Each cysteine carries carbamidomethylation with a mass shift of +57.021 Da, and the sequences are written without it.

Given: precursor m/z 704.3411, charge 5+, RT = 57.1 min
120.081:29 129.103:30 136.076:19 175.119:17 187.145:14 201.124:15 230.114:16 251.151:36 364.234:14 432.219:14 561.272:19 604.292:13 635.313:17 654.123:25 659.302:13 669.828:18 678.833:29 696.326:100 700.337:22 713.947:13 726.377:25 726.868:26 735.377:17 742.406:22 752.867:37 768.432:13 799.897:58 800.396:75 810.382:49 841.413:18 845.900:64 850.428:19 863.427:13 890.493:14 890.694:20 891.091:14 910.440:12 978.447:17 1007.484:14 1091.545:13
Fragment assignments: 175.119 = y1 | 432.219 = y3 | 561.272 = y4 | 863.427 = y7 | 978.447 = y8 | 1091.545 = y9 | 696.326 = y12^2+ | 752.867 = y13^2+ | 810.382 = y14^2+ | 845.900 = y15^2+ | 251.151 = b2 | 364.234 = b3 | 635.313 = b11^2+ | 678.833 = b12^2+ | 735.377 = b13^2+ | 799.897 = b14^2+ | 850.428 = b15^2+ | 1007.484 = b18^2+ | 659.302 = y11-NH3^2+ | 669.828 = b12-H2O^2+ | 726.377 = b13-H2O^2+ | 726.868 = b13-NH3^2+ | 841.413 = b15-H2O^2+ | 201.124 = int. SL | 230.114 = int. TQ | 800.396 = b14^2+ M+1
Rank 1: LHLENDAPHLESLETQADLGQDLDSSKEQER (confident, 99%)
Modifications: none; Chemical formula: C146H233N43O58; Calculated mass: 3516.6605 Da; Bonds covered: 17 of 30; Protein: Proteoglycan 3 (PRG3, Q9Y2Y8); Protein positions: 18-48; Organism: Homo sapiens; Measured neutral mass: 3516.669 Da; Residues the ladder does not order: L1-H2, E4-E11, G20-D22, S25-K27, Q29-E30

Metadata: Biological source: Homo sapiens. Dissociation method: HCD.